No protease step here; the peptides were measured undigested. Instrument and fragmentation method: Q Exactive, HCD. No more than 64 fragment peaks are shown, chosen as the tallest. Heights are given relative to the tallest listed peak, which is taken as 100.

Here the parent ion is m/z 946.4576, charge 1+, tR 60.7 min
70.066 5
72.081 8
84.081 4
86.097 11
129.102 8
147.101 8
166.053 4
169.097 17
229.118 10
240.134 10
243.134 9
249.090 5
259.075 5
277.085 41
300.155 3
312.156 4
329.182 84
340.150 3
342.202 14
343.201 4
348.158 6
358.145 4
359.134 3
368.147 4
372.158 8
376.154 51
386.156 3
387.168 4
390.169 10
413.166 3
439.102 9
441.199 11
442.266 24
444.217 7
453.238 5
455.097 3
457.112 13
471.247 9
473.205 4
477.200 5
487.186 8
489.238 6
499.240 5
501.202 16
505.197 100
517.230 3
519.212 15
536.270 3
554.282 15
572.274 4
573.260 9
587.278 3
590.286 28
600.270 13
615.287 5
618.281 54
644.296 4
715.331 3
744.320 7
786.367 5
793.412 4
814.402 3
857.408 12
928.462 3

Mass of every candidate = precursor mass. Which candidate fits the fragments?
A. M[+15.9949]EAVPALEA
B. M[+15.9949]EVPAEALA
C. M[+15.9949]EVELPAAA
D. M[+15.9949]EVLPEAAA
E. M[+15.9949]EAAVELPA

C, i.e. M[+15.9949]EVELPAAA. b and y ions matched: 3 for A, 5 for B, 9 for C, 6 for D and 2 for E.

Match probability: 99%
Peak identities:
y(4) 329.182
y(5) 442.266
b(2) 277.085
b(3) 376.154
b(4) 505.197
b(5) 618.281
b(6) 715.331
b(7) 786.367
b(8) 857.408
b(3)-CH4SO 312.156
b(4)-CH4SO 441.199
b(4)-H2O 487.186
b(5)-CH4SO 554.282
b(5)-H2O 600.270
b(8)-CH4SO 793.412
a(2) 249.090
a(3) 348.158
a(4) 477.200
a(5) 590.286
int. PA 169.097
int. EV 229.118
int. PAA 240.134
int. EL 243.134
int. VEL 342.202
int. EVEL 471.247
immonium P 70.066
immonium V 72.081
immonium L/I 86.097